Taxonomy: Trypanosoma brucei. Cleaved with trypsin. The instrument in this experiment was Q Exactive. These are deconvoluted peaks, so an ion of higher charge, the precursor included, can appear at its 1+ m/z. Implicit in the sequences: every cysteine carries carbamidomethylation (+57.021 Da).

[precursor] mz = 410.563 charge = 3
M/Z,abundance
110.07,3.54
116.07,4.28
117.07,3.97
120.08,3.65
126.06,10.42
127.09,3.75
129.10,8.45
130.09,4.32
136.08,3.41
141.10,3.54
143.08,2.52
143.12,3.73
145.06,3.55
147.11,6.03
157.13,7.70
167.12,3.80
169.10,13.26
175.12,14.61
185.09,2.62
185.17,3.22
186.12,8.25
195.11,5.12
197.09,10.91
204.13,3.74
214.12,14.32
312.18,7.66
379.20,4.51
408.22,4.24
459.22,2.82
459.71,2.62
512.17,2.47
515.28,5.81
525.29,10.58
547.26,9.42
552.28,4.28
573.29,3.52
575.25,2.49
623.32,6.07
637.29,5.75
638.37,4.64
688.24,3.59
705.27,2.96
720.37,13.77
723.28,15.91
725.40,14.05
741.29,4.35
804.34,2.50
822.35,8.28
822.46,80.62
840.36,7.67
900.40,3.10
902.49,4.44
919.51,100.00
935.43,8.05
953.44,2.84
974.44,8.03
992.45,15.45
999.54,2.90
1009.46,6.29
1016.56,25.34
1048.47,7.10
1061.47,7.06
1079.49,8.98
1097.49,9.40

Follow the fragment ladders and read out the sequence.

With a charge of 3+, the precursor at m/z 410.563 amounts to 1228.667 Da as a neutral molecule.

The y series goes from the C-terminus, and its starting value is water plus a proton (19.018):
y1 175.12: +156.10 = R
y2 312.18: +137.06 = H
y4 525.29: +213.11 = a mass that would fit G + R, or N + V
y5 638.37: +113.08 = L/I
y6 725.40: +87.03 = S
y7 822.46: +97.06 = P
y8 919.51: +97.05 = P
y9 1016.56: +97.05 = P
Remainder from the last y ion to MH+: 213.11 = a mass that would fit G + R, or N + V

b ladder as read from the N-terminus, with a proton (1.007) as the base:
b2 214.12: +213.11 = a mass that would fit G + R, or N + V
b4 408.22: +194.10 = a mass that would fit G + H, or P + P

These steps get as far as <gap 213.11>PPPSL<gap 213.11>HR, leaving the gaps open. Read L as L or I.

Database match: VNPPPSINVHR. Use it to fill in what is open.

- VN: calculated 213.111, observed 213.11
- NV: calculated 213.111, observed 213.11
The whole peptide comes to 1228.668 Da, against 1228.667 measured.

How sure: 99%
Peak identities: {"imm. H": 110.07, "internal PP-CO": 167.12, "y1": 175.12, "internal PS": 185.09, "a2": 186.12, "internal PP": 195.11, "b2-NH3": 197.09, "b2": 214.12, "y2": 312.18, "internal PPPS": 379.20, "b4": 408.22, "y4": 525.29, "y5": 638.37, "y6": 725.40, "y7": 822.46, "y8-NH3": 902.49, "y8": 919.51, "y9-NH3": 999.54, "y9": 1016.56}